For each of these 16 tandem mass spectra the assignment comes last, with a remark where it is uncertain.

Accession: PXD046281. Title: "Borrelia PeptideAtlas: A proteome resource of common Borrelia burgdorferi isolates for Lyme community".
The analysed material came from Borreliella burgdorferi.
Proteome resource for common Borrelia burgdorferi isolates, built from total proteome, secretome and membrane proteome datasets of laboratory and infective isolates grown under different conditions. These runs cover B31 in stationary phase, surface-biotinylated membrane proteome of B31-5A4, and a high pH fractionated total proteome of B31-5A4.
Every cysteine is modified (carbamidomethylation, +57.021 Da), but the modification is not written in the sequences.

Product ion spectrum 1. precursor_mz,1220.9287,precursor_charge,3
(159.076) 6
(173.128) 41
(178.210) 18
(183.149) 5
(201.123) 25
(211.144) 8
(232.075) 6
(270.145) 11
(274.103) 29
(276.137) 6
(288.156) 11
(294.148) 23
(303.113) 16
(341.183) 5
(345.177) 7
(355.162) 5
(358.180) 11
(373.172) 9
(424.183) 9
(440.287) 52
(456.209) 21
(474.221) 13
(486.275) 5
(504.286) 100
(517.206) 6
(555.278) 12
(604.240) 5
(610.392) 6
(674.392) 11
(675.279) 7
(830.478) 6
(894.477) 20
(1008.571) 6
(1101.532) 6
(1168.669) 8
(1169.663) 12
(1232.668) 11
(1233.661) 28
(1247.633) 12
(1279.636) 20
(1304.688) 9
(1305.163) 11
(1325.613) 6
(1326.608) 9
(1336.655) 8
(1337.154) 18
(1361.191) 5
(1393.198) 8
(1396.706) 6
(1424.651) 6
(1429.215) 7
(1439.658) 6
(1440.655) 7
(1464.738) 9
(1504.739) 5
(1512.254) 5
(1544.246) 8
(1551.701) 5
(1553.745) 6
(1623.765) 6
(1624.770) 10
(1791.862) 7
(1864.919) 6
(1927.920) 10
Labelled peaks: none made
Ranking: none found

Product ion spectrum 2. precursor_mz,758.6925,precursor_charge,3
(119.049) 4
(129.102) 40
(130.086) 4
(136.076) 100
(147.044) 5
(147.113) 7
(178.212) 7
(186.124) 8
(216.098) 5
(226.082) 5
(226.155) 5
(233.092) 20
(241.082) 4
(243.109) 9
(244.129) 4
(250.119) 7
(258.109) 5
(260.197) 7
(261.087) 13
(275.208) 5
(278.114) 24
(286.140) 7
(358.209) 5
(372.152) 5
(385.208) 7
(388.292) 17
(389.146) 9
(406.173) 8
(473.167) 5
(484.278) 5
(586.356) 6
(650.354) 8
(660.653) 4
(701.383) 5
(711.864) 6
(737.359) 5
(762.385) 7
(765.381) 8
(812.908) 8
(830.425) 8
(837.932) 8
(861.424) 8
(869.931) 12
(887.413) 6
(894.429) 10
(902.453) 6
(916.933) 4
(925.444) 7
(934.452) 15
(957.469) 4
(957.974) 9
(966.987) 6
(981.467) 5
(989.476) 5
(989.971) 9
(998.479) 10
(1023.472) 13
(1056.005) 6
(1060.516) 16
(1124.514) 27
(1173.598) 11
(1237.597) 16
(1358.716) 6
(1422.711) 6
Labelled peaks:
147.113 → y1 +K
260.197 → y2 +L
388.292 → y3 +K
650.354 → y5 +M[Oxidation]D
765.381 → y6 +D
894.429 → y7 +E
1023.472 → y8 +E
1124.514 → y9 +T
1237.597 → y10 +L
1422.711 → y12 +GK
711.864 → y12^2
762.385 → y13^2 +T
812.908 → y14^2 +T
869.931 → y15^2 +N
934.452 → y16^2 +E
998.479 → y17^2 +Q
278.114 → b2 +YN
406.173 → b3 +Q
129.102 → y1-18
130.086 → y1-17
586.356 → y5-64
701.383 → y6-64
830.425 → y7-64
1060.516 → y9-64
1173.598 → y10-64
1358.716 → y12-64
837.932 → y15-64^2
861.424 → y15-17^2
902.453 → y16-64^2
925.444 → y16-18^2
989.476 → y17-18^2
989.971 → y17-17^2
261.087 → b2-17
389.146 → b3-17
250.119 → a2
186.124 → internal GK
216.098 → internal NT
243.109 → internal NQ
244.129 → internal DK
258.109 → internal QE
372.152 → internal NQE
136.076 → Y immonium
Ranking:
1. YNQENTTGKLTEEDM[Oxidation]DKLK picked at isotope +1 (secure)
Intensity explained: 79%

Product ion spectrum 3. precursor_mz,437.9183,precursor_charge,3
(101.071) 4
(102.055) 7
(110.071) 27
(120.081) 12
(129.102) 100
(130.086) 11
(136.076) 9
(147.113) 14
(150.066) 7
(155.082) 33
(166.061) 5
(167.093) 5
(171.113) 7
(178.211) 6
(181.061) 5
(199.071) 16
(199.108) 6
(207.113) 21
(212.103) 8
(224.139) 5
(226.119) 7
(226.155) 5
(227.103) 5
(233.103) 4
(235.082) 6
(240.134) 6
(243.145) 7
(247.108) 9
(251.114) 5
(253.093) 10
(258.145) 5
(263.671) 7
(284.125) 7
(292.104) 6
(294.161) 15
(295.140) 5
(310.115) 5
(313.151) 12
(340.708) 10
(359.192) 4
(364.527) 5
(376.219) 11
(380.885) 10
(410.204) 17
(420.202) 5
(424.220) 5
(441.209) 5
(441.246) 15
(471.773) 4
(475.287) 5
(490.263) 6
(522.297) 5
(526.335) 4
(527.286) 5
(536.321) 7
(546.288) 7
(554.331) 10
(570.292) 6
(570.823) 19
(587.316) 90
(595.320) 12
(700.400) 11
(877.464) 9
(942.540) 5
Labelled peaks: none made
Ranking: unassigned

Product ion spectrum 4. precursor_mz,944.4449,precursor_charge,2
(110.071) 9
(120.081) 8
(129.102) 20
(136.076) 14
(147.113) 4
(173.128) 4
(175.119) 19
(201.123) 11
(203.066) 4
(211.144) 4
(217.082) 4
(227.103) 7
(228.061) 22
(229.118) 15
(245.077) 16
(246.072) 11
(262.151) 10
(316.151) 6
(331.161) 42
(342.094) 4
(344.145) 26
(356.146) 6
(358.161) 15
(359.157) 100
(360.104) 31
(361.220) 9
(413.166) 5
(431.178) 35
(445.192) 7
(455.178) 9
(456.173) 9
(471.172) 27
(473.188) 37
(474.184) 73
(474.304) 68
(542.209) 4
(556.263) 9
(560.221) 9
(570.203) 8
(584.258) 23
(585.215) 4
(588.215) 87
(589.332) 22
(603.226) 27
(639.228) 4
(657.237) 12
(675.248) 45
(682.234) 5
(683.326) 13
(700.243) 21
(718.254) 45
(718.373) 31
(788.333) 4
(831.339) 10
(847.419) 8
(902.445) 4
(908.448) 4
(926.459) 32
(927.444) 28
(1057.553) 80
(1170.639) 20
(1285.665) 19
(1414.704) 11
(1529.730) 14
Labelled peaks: none made
Ranking: unidentified

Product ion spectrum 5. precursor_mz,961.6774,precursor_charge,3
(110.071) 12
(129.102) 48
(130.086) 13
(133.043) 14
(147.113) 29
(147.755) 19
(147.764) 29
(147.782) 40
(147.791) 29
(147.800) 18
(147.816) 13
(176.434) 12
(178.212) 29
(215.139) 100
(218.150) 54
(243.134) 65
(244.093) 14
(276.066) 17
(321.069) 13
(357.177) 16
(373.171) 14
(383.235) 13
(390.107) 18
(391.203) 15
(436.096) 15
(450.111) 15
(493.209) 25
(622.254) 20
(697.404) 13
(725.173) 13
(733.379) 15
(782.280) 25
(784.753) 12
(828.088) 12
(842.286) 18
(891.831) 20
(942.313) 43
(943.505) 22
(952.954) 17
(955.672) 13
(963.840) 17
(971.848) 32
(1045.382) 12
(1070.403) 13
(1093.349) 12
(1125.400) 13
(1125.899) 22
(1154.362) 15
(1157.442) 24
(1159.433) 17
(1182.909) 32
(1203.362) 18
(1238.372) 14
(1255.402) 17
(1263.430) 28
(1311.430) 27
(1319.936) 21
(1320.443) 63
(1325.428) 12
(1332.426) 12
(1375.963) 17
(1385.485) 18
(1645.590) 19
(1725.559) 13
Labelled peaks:
147.113 → y1 +K
218.150 → y2 +A
493.209 → y4 +CD
622.254 → y5 +E
782.280 → y6 +C
942.313 → y7 +C
1070.403 → y8 +K
1157.442 → y9 +S
1645.590 → y13
891.831 → y14^2 +H
971.848 → y15^2 +C
1045.382 → y16^2 +F
1125.400 → y17^2 +C
1182.909 → y18^2 +D
842.286 → y19^3 +C
1319.936 → y20^2 +N
243.134 → b2 +LE
357.177 → b3 +N
1332.426 → b20^2
129.102 → y1-18
130.086 → y1-17
1311.430 → y20-17^2
1375.963 → y21-17^2
215.139 → a2
244.093 → internal EN
276.066 → internal CD
321.069 → internal CC
390.107 → internal NCD
436.096 → internal CDC
450.111 → internal CCE
110.071 → H immonium
133.043 → C(cam) immonium
1125.899 → y17^2 M+1
1320.443 → y20^2 M+1
Ranking:
1. LENCDCFCHDEN[Deamidated]ESKCCECDAK picked at isotope +2 (probable)
Intensity explained: 63%

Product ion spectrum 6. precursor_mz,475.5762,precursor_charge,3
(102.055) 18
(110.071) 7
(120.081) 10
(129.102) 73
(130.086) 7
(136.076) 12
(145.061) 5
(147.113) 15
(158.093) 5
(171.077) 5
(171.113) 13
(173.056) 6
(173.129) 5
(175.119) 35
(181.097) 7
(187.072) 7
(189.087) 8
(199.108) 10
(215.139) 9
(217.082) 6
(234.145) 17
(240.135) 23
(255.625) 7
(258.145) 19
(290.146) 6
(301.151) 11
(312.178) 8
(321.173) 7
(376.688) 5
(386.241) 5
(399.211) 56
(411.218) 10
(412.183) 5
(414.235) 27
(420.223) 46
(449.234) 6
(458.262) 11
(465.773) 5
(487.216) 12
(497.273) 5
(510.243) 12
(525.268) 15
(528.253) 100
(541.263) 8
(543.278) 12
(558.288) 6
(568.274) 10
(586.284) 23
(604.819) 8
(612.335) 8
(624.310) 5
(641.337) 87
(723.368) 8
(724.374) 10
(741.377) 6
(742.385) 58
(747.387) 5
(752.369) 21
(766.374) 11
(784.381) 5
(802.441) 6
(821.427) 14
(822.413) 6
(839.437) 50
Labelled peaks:
175.119 → y1 +R
312.178 → y2 +H
399.211 → y3 +S
528.253 → y4 +E
641.337 → y5 +L
321.173 → y5^2
742.385 → y6 +T
839.437 → y7 +P
420.223 → y7^2
158.093 → y1-17
510.243 → y4-18
255.625 → y4-18^2
624.310 → y5-17
724.374 → y6-18
821.427 → y7-18
822.413 → y7-17
411.218 → y7-18^2
171.113 → internal PT-28
181.097 → internal PT-18
187.072 → internal EG
189.087 → internal ES-28
199.108 → internal PT
215.139 → internal TL
217.082 → internal ES
240.135 → internal KE-18
258.145 → internal KE
414.235 → internal KEGV
102.055 → E immonium
110.071 → H immonium
Ranking:
1. [Acetyl]-EKEGVPTLESHR picked at isotope +1 (probable)
Intensity explained: 64%

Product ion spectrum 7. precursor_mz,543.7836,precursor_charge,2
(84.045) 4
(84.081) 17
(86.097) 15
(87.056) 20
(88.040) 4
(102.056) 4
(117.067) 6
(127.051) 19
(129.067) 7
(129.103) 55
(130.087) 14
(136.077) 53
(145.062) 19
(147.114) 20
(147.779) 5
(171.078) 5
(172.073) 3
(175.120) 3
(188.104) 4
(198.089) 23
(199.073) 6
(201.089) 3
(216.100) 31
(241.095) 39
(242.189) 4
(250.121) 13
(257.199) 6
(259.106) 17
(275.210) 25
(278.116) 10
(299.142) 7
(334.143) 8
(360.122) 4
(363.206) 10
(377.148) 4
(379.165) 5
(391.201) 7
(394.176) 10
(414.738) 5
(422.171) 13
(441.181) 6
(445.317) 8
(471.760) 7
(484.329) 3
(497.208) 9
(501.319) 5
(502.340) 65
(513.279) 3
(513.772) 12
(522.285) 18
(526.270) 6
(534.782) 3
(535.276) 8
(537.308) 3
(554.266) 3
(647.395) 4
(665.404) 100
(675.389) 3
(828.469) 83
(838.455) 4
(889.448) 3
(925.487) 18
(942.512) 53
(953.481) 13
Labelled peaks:
147.114 → y1 +K
275.210 → y2 +K
445.317 → y4 +GI
502.340 → y5 +G
665.404 → y6 +Y
828.469 → y7 +Y
414.738 → y7^2
942.512 → y8 +N
471.760 → y8^2
129.103 → y1-18
130.087 → y1-17
257.199 → y2-18
925.487 → y8-17
242.189 → internal IK
250.121 → internal NY-28
278.116 → internal NY
391.201 → internal YGGI
441.181 → internal NYY
84.081 → K-17 immonium
86.097 → L/I immonium
87.056 → N immonium
136.077 → Y immonium
Ranking:
1. [Acetyl]-TNYYGGIKK picked at isotope +1 (uncertain)
2. [Acetyl]-TN[Deamidated]YYGGIKK (outside chance)

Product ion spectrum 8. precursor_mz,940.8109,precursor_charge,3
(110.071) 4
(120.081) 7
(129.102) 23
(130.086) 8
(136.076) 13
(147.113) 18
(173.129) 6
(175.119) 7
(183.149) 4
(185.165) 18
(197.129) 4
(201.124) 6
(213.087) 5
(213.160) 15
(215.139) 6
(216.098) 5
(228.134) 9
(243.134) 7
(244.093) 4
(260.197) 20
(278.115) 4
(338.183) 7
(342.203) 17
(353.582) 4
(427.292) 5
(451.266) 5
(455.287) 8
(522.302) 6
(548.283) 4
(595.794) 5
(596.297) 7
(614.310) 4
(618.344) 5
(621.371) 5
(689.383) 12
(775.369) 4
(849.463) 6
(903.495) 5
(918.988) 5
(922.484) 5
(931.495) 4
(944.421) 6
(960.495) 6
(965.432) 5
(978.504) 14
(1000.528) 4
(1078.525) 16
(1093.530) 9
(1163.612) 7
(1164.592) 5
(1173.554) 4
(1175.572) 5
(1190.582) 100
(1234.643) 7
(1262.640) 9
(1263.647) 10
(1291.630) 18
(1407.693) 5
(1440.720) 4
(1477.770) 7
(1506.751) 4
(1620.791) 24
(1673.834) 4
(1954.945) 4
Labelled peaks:
175.119 → y1 +R
338.183 → y2 +Y
451.266 → y3 +I
522.302 → y4 +A
621.371 → y5 +V
849.463 → y7 +NN
978.504 → y8 +E
1093.530 → y9 +D
1190.582 → y10 +P
595.794 → y10^2
1291.630 → y11 +T
213.160 → b2 +VI
342.203 → b3 +E
455.287 → b4 +I
1173.554 → y10-17
185.165 → a2
427.292 → a4
197.129 → internal LT-18
213.087 → internal PD
215.139 → internal LT
216.098 → internal EN-28
228.134 → internal LN
243.134 → internal IE
244.093 → internal EN
278.115 → internal NY
136.076 → Y immonium
596.297 → y10^2 M+1
Ranking:
1. VIEILNYDINNNLTPDENNVAIYR picked at isotope +1 (uncertain)
2. VIEILNYDINN[Deamidated]NLTPDENNVAIYR (outside chance)
3. VIEILNYDIN[Deamidated]NNLTPDENNVAIYR (outside chance)
4. VIEILNYDINNN[Deamidated]LTPDENNVAIYR (outside chance)

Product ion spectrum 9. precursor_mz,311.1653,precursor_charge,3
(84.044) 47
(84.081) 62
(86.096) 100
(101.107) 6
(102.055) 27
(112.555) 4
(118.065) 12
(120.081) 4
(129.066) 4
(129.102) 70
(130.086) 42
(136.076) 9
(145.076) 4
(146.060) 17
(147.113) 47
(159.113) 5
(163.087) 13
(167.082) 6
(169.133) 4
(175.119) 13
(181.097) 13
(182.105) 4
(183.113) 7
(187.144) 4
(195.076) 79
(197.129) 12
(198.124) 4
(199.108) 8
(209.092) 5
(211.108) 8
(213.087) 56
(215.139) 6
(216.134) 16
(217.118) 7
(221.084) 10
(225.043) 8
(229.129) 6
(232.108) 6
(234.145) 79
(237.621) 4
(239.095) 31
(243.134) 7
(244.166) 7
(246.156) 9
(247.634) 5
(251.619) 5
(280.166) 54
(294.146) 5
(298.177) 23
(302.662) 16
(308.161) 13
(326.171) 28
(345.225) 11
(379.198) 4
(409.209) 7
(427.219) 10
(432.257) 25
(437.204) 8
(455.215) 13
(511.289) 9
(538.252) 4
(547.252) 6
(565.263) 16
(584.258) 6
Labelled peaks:
147.113 → y1 +K
234.145 → y2 +S
213.087 → b2 +[Glu->pyro-Glu]-ET
326.171 → b3 +I
455.215 → b4 +E
129.102 → y1-18
130.086 → y1-17
216.134 → y2-18
217.118 → y2-17
195.076 → b2-18
308.161 → b3-18
437.204 → b4-18
84.044 → a1
298.177 → a3
427.219 → a4
187.144 → internal TI-28
197.129 → internal TI-18
215.139 → internal TI
243.134 → internal IE
84.081 → K-17 immonium
86.096 → L/I immonium
101.107 → K immonium
102.055 → E immonium
Ranking:
1. [Glu->pyro-Glu]-ETIEIESK picked at isotope +1 (secure)
Intensity explained: 65%

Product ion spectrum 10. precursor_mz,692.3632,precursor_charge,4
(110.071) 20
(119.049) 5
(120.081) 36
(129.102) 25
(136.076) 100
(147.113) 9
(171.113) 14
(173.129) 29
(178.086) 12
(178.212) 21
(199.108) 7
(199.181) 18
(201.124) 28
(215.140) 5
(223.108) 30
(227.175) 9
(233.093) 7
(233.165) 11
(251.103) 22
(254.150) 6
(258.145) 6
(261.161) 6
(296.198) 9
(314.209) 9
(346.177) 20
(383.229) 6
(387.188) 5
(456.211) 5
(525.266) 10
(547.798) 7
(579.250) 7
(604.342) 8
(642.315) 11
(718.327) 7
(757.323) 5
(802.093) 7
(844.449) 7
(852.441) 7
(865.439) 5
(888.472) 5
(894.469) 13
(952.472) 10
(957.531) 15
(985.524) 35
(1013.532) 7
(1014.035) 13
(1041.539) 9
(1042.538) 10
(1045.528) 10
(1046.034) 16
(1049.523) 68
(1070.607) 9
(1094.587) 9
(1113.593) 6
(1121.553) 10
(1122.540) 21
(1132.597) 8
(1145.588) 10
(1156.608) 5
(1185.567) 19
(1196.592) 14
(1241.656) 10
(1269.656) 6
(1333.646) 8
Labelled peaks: none made
Ranking: no peptide assigned

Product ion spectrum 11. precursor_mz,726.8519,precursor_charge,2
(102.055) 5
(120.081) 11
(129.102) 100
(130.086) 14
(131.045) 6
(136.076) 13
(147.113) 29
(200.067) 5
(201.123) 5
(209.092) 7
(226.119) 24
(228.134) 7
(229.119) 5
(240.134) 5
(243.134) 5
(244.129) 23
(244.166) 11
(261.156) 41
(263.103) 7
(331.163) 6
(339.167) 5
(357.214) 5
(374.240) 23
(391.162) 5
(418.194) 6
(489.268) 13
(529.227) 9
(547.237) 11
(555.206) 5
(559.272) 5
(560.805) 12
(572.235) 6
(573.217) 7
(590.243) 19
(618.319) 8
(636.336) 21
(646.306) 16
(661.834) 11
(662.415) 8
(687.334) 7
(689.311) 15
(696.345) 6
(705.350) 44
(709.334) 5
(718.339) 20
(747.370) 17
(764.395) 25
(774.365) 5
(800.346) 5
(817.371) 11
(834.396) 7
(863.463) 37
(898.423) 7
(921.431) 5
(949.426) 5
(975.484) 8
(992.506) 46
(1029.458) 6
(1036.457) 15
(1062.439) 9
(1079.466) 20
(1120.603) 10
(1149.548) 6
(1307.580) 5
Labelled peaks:
147.113 → y1 +K
261.156 → y2 +N
374.240 → y3 +L
489.268 → y4 +D
636.336 → y5 +F
764.395 → y6 +Q
863.463 → y7 +V
992.506 → y8 +E
1120.603 → y9 +K
560.805 → y9^2
618.319 → y10^2 +D
661.834 → y11^2 +S
129.102 → y1-18
130.086 → y1-17
244.129 → y2-17
357.214 → y3-17
747.370 → y6-17
975.484 → y8-17
102.055 → a1
201.123 → internal EV-28
228.134 → internal VQ
229.119 → internal EV
263.103 → internal FD
331.163 → internal SDK
391.162 → internal QFD
120.081 → F immonium
Ranking:
1. [Acetyl]-SSDKEVQFDLNK picked at isotope +1 (probable)
Intensity explained: 57%

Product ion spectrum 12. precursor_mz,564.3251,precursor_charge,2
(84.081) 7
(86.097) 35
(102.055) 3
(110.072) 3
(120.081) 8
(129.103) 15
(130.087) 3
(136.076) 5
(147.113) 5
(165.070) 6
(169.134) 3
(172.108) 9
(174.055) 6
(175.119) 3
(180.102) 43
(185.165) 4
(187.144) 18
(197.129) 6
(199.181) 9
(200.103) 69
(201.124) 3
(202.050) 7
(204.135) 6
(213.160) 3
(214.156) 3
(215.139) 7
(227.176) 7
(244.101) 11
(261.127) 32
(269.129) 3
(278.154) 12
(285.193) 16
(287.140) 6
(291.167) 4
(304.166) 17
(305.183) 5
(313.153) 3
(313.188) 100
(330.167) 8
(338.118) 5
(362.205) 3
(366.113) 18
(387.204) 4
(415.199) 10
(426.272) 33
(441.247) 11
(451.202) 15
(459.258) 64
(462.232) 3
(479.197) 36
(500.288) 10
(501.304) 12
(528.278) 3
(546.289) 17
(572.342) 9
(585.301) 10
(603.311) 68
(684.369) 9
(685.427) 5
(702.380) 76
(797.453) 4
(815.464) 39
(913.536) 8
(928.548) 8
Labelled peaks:
147.113 → y1 +K
204.135 → y2 +G
305.183 → y3 +T
362.205 → y4 +G
459.258 → y5 +P
546.289 → y6 +S
603.311 → y7 +G
702.380 → y8 +V
815.464 → y9 +L
928.548 → y10 +L
129.103 → y1-18
130.087 → y1-17
441.247 → y5-18
528.278 → y6-18
585.301 → y7-18
684.369 → y8-18
797.453 → y9-18
313.153 → internal PGTG
84.081 → K-17 immonium
86.097 → L/I immonium
Ranking:
1. [Acetyl]-GVLLVGSPGTGK picked at isotope +1 (secure)
Intensity explained: 39%

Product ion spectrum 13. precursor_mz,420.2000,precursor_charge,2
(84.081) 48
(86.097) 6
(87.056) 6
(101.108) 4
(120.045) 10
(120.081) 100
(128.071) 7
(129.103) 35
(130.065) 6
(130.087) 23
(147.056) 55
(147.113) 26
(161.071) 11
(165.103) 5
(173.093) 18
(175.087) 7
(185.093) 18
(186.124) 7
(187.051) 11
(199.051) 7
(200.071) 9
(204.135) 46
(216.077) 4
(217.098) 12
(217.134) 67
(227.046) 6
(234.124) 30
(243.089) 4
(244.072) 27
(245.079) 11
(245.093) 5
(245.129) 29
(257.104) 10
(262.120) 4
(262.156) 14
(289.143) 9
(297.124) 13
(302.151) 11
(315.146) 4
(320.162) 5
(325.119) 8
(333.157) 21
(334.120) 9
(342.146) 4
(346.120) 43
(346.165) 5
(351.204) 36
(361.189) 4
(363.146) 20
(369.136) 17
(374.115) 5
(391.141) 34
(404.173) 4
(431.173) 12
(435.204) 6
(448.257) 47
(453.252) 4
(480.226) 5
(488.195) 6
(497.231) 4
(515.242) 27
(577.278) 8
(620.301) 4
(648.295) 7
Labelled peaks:
147.113 → y1 +K
351.204 → y3 +GF
448.257 → y4 +P
245.079 → b2 +[Acetyl]-N[Deamidated]S
129.103 → y1-18
130.087 → y1-17
333.157 → y6-17^2
302.151 → internal FPG
84.081 → K-17 immonium
101.108 → K immonium
120.081 → F immonium
Ranking:
1. [Acetyl]-N[Deamidated]SFPGFK (probable)
2. [Acetyl]-N[Deamidated]SFPFGK (outside chance)
Intensity explained: 34%

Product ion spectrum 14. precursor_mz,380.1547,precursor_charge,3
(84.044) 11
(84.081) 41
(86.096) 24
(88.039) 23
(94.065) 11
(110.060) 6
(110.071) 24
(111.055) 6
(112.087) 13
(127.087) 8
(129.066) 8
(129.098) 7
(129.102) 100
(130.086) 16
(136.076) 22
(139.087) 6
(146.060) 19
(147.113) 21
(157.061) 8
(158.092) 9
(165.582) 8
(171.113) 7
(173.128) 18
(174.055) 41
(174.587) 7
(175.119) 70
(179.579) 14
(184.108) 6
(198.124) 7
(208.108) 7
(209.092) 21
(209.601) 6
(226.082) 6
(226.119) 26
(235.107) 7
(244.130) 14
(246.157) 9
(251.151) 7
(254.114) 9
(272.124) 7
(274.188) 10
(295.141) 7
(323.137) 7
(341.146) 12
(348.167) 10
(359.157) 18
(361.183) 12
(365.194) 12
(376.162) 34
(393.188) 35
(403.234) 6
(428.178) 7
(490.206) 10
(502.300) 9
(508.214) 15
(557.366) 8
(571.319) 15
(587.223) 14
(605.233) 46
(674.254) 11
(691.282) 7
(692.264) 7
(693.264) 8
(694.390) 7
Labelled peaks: none made
Ranking: unidentified

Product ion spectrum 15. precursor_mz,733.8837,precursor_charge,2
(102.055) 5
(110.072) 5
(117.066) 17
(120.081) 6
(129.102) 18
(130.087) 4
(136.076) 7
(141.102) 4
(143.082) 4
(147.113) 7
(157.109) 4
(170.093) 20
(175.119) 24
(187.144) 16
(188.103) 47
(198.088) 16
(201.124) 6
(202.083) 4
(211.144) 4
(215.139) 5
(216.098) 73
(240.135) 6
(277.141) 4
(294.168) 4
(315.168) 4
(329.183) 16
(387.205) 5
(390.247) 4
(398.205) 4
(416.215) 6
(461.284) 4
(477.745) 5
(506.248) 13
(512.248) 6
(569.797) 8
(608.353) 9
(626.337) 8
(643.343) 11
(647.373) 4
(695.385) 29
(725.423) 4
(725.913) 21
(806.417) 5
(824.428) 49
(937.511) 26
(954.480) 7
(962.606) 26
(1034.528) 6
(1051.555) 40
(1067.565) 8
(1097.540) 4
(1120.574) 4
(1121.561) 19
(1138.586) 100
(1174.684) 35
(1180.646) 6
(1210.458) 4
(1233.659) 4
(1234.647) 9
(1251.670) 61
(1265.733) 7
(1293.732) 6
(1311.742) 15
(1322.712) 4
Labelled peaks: none made
Ranking: no confident match

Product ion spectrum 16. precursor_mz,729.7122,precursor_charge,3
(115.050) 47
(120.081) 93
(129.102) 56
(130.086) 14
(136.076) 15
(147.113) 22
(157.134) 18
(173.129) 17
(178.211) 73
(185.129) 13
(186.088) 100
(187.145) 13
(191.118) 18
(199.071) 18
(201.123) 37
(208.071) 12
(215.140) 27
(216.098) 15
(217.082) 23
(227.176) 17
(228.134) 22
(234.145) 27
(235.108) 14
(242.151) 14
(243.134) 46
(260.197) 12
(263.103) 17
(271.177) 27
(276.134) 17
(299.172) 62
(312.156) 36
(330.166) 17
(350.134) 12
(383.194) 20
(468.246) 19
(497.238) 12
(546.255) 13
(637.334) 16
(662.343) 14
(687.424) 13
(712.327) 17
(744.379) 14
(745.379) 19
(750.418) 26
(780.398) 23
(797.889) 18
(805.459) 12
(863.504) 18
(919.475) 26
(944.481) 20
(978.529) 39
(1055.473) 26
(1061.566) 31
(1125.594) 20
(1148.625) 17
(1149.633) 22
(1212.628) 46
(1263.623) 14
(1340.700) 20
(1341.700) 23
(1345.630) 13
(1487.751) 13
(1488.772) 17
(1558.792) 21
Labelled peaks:
147.113 → y1 +K
637.334 → y5
750.418 → y6 +L
863.504 → y7 +I
978.529 → y8 +D
1125.594 → y9 +F
1212.628 → y10 +S
1340.700 → y11 +Q
1487.751 → y12 +F
744.379 → y12^2
1558.792 → y13 +A
944.481 → y16^2 +ESI
129.102 → y1-18
130.086 → y1-17
1148.625 → y10-64
312.156 → internal LES-18
330.166 → internal LES
350.134 → internal SFD
120.081 → F immonium
1149.633 → y10-64 M+1
1341.700 → y11 M+1
1488.772 → y12 M+1
Ranking:
1. [Acetyl]-AALESIAFQSFDILNTM[Oxidation]KK picked at isotope +2 (secure)
Intensity explained: 36%